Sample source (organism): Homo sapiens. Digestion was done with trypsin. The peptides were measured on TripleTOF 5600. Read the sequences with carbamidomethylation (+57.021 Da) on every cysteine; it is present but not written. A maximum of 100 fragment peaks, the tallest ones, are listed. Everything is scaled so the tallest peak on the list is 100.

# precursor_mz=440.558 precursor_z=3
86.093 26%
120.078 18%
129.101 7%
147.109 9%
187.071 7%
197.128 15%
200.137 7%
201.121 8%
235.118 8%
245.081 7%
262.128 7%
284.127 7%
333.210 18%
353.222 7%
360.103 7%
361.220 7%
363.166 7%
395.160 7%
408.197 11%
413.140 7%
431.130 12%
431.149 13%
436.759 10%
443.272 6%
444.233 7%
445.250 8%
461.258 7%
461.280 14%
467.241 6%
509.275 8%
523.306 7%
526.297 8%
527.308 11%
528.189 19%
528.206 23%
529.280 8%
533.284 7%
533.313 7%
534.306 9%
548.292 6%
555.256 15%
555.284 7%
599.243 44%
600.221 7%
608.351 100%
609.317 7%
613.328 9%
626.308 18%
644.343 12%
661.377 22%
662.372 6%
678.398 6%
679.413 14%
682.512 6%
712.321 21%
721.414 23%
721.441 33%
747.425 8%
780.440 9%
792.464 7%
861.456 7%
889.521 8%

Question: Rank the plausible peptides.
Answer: ADEDPALFQSVK
Match confidence: 99%

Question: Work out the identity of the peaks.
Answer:
- 333.21: y(3)
- 461.28: y(4)
- 608.35: y(5)
- 721.41: y(6)
- 361.22: y(6)²⁺
- 792.46: y(7)
- 889.52: y(8)
- 187.07: b(2)
- 431.15: b(4)
- 528.19: b(5)
- 599.24: b(6)
- 712.32: b(7)
- 443.27: y(4)-H2O
- 436.76: y(8)-NH3²⁺
- 413.14: b(4)-H2O
- 284.13: int DPA
- 363.17: int FQS
- 644.34: int PALFQS
- 120.08: imm. F

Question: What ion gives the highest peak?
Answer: The signal at m/z 608.351 corresponds to y(5), namely the last 5 residues (FQSVK), charge 1+.

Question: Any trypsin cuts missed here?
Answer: It has none.

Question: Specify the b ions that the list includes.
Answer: b2, b4, b5, b6 and b7.

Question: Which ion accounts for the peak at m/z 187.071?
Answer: The signal at m/z 187.071 corresponds to b(2), namely the first 2 residues (AD), charge 1+.